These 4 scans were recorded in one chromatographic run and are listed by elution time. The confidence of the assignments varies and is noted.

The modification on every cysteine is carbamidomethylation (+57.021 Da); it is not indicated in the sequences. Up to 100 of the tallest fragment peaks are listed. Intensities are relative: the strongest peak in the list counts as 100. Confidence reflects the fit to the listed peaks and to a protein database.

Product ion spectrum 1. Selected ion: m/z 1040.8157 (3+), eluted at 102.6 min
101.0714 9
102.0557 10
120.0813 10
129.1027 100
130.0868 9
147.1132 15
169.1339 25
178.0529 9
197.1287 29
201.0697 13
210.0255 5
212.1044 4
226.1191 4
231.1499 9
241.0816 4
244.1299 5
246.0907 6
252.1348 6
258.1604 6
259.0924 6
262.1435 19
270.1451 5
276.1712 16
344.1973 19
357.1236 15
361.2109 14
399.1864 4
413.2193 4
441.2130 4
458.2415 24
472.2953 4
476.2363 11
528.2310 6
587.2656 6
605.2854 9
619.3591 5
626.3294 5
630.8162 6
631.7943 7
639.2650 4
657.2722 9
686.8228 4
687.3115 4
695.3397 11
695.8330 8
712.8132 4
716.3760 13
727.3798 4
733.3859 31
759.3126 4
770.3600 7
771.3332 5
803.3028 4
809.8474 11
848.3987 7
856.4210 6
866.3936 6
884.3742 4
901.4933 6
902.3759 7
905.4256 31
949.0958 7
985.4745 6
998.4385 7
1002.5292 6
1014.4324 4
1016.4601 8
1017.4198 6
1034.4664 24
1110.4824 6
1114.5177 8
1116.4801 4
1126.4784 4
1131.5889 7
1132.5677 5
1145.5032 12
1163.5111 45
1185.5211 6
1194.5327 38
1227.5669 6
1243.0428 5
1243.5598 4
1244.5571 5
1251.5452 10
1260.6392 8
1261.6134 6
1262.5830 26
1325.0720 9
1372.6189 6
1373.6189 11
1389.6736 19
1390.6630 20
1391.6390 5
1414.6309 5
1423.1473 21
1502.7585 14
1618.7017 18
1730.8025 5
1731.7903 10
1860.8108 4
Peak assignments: none made
Sequences that fit: not identified

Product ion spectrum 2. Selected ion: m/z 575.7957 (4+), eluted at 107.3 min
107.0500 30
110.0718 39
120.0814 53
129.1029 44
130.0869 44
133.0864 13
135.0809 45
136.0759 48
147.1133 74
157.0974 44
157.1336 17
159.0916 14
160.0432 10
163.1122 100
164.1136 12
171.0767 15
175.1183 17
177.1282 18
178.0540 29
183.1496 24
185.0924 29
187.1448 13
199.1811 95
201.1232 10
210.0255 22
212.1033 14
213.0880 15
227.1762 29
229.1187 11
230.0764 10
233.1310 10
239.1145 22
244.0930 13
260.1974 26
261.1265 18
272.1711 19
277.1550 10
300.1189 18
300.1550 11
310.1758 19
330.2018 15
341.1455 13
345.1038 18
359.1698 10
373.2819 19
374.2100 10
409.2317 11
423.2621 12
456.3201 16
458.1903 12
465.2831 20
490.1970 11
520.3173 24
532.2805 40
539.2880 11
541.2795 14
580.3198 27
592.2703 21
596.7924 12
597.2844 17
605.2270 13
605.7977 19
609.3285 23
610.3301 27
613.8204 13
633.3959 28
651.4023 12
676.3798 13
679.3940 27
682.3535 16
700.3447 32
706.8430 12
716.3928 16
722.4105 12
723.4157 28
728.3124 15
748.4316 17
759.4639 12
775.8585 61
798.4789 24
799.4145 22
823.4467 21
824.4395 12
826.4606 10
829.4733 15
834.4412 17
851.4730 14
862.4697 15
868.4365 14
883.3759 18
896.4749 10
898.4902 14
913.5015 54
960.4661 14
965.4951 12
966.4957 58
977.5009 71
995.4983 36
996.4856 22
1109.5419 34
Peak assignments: 110.0718 immonium H | 120.0814 immonium F | 129.1029 y1-H2O | 130.0869 y1-NH3 | 147.1133 y1 | 187.1448 y3²⁺ | 199.1811 a2 | 227.1762 b2 | 260.1974 y2 | 345.1038 DND internal | 359.1698 PNF internal | 373.2819 y3 | 374.2100 IM(+15.99)L internal | 456.3201 y4-CH4SO | 458.1903 LDND internal | 465.2831 b4 | 490.1970 NDIM(+15.99) internal | 520.3173 y4 | 596.7924 b11-H2O²⁺ | 597.2844 b11-NH3²⁺ | 605.7977 b11²⁺ | 633.3959 y5 | 676.3798 b6 | 748.4316 y6 | 798.4789 y7-CH4SO | 823.4467 b7 | 862.4697 y7 | 913.5015 y8-CH4SO | 960.4661 y8-NH3 | 977.5009 y8 | 995.4983 b9 | 1109.5419 b10
Sequences that fit: {"IITHPNFN(+0.98)GNTLDNDIM(+15.99)LIK": "very likely"}
Molecular formula: C101H162N26O33S
Organism: Sus scrofa

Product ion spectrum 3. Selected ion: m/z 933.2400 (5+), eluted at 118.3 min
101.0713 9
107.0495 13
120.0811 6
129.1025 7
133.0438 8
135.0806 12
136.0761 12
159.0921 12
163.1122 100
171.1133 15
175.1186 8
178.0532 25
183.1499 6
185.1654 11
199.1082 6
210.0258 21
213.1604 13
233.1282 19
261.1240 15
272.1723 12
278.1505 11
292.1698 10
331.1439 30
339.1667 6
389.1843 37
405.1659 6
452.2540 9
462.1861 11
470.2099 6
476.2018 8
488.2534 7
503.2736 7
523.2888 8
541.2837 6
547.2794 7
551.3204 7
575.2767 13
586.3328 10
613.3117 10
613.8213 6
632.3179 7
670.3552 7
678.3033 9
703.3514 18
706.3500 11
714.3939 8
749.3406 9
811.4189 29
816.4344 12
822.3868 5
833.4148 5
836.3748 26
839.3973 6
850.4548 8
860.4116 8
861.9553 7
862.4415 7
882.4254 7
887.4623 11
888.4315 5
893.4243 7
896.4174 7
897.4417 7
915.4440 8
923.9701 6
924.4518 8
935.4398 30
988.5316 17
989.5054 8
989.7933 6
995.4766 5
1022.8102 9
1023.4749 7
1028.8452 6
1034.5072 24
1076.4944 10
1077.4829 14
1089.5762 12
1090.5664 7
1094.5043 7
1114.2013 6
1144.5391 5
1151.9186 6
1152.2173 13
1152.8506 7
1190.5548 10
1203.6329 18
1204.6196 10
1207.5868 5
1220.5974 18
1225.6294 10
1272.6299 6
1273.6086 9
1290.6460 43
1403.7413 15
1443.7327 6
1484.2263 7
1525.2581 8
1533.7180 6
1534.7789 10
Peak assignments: none made
Sequences that fit: unassigned

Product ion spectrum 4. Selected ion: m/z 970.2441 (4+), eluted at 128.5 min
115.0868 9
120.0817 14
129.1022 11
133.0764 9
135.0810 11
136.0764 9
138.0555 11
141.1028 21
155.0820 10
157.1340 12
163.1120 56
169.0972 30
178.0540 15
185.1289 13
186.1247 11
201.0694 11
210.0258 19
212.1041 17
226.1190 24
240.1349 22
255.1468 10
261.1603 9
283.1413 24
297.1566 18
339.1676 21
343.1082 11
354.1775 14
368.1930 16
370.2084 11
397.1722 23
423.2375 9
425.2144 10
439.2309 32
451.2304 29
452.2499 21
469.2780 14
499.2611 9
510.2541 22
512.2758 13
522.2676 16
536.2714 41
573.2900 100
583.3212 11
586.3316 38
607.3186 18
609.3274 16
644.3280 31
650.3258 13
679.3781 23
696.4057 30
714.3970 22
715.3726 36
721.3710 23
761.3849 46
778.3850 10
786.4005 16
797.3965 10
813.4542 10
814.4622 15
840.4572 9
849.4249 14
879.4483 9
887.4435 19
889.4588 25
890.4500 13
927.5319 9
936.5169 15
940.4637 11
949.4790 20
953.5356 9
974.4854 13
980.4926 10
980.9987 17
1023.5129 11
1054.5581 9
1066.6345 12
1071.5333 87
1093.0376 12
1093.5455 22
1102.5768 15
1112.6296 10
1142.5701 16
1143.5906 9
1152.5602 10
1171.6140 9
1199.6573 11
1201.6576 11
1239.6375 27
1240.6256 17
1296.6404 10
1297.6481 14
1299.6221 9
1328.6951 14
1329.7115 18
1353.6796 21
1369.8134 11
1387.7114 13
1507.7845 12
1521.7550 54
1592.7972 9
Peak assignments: none made
Sequences that fit: unassigned

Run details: In terms of species, the sample is from Homo sapiens. Sample conditions: strain: Huh7.5; material: hepatoma cells; treatment: transfected with eYFP-ATZ; extract: GFP-Trap pull-down of eYFP-ATZ. For digestion, trypsin was used. These are HCD spectra.